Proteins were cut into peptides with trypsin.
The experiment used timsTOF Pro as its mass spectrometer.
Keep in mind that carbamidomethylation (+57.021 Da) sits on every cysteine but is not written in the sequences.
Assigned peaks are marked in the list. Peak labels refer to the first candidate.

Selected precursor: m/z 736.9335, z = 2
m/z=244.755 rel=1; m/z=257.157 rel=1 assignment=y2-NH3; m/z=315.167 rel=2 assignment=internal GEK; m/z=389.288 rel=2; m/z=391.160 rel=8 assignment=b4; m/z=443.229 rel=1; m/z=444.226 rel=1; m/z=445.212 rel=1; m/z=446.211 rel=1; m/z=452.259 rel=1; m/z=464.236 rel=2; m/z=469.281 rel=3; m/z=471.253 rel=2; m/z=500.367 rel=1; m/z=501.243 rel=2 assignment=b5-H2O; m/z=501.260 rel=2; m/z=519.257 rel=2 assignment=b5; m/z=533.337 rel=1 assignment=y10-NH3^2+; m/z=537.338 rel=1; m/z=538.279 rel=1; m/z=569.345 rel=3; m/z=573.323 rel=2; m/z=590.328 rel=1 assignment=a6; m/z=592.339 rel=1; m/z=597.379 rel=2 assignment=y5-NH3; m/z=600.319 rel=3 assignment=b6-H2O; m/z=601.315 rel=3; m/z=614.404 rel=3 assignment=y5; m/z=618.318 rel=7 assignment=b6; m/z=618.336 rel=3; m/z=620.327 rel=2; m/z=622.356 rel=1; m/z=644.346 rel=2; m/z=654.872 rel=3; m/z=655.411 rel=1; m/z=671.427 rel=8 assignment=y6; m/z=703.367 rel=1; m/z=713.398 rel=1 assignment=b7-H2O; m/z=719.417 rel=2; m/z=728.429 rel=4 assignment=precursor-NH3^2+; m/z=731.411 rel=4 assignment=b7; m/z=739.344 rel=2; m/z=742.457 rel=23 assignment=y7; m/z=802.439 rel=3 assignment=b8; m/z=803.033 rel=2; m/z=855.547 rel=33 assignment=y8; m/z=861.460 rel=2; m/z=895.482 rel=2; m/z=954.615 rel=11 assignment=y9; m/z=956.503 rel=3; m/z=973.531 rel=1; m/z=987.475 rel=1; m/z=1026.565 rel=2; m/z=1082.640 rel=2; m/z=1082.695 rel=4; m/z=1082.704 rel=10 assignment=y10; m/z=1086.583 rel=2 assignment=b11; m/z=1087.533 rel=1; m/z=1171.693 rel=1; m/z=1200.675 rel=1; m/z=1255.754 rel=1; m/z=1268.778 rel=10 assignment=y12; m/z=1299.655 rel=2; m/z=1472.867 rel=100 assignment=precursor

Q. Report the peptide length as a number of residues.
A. Number of residues: 14.

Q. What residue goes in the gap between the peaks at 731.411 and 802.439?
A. Taking the difference yields 71.028, in agreement with alanine (A), residue mass 71.037.

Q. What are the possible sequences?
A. FGGEKVLAGNILVR
Confidence: 99%
Not ruled out: none in contention

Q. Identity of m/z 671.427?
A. The annotation at m/z 671.427 is y6, which stands for the last 6 residues (GNILVR), charge 1+.

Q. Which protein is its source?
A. Large ribosomal subunit protein bL27 (rpmA, B8GYX1), residues 26 to 39.

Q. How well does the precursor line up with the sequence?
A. The theoretical m/z is 736.9328, which gives an error of +0.9 ppm.

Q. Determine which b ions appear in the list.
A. b4, b5, b6, b7, b8 and b11.